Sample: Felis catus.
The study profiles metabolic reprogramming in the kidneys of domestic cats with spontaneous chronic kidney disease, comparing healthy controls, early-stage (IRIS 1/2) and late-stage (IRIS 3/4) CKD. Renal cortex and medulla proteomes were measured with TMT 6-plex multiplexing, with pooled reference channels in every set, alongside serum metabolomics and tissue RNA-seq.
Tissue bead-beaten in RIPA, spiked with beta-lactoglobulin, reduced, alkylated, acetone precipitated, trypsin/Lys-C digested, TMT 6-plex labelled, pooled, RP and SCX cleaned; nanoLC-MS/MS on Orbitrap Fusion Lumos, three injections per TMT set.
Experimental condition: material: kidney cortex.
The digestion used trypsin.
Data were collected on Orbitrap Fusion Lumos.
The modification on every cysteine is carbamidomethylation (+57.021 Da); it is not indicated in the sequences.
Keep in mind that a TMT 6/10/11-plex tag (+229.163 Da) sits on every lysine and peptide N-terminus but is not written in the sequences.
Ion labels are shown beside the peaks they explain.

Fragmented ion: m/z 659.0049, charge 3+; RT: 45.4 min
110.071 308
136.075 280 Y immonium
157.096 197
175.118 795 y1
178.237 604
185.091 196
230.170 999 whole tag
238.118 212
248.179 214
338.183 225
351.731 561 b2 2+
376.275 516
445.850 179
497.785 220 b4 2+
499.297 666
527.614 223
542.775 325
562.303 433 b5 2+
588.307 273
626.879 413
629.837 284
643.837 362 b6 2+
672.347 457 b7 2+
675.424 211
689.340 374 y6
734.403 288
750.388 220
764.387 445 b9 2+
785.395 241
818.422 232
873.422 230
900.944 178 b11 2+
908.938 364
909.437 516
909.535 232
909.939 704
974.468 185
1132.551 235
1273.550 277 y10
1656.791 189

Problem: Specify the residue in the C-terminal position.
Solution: The residue is arginine (R).

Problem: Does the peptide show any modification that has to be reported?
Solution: No, none.

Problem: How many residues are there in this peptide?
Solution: Residues: 12.

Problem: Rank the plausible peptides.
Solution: KDYEEYGPSICR (firm)